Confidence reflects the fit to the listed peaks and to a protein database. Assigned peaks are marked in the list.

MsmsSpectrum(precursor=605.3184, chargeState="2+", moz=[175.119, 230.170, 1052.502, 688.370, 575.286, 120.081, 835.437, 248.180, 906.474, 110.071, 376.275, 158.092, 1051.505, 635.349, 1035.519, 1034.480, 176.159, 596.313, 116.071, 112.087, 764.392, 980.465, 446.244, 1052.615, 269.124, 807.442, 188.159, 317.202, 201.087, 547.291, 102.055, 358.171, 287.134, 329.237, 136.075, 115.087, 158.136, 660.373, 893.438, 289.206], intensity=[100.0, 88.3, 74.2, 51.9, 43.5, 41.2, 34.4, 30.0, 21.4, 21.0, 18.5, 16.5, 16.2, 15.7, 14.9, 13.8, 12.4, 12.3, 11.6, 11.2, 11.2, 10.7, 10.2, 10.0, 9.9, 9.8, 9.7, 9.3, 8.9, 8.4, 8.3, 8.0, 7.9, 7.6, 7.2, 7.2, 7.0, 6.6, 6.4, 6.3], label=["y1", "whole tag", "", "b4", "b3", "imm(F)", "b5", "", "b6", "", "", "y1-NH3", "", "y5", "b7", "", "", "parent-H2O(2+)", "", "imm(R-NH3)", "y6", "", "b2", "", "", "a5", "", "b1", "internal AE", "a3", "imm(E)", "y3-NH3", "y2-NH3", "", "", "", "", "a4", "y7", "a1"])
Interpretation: [TMT6plex]-SEELFAER
How sure: secure
Also possible: nothing close
Molecular formula: C50[13C]4H85N12[15N]O18; Intensity explained: 67%; Cleavages seen: 7 of 7; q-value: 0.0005; Source protein: Calponin-homology (CH) domain-containing protein (NEMVEDRAFT_v1g240553, A7RTE6); Residues: 1121-1128; Protein's organism: Nematostella vectensis; Neutral mass: 1208.622 Da; Stretches of unproven order: none

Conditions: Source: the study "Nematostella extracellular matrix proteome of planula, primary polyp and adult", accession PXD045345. The sample analysed here came from Nematostella vectensis. Proteins were subjected to digestion with trypsin. Recorded on Q Exactive.